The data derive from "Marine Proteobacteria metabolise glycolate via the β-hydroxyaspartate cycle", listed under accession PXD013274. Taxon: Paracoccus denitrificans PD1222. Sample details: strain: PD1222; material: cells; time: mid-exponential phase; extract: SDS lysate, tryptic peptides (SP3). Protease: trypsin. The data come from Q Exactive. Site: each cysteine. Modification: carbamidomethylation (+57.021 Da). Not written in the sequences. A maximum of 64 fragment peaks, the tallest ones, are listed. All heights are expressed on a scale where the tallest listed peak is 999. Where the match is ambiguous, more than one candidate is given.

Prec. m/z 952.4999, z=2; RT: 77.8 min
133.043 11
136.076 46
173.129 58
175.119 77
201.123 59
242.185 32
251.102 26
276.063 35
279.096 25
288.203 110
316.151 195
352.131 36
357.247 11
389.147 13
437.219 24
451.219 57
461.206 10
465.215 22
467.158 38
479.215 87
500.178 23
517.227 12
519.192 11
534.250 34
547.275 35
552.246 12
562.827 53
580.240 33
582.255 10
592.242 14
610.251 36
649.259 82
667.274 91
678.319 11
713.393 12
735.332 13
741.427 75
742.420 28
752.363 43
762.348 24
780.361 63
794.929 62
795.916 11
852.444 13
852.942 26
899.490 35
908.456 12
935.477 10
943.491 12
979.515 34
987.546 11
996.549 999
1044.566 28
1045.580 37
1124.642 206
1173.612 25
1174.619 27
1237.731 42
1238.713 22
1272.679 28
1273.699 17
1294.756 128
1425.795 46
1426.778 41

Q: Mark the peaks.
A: imm(Y) 136.076, a2 173.129, y1 175.119, b2 201.123, internal LK 242.185, internal DY-28 251.102, internal DY 279.096, y2 288.203, b3 316.151, internal YMG 352.131, a4 451.219, b4-18 461.206, internal YMGL 465.215, internal DYMG 467.158, b4 479.215, y10(2+) 562.827, b5-18 592.242, b5 610.251, b6-18 649.259, b6 667.274, y13(2+) 713.393, y6 741.427, a7 752.363, b7-18 762.348, b7 780.361, y14(2+) 794.929, y15(2+) 852.444, y15(2+)+i 852.942, y8 899.490, b8 908.456, precursor-18(2+) 943.491, y9-17 979.515, y9 996.549, y10 1124.642, y11 1237.731, y12 1294.756, y13 1425.795

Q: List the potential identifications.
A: SLDYMGLKPGTPLNEIR
Match probability: 99%
Alternatives: none close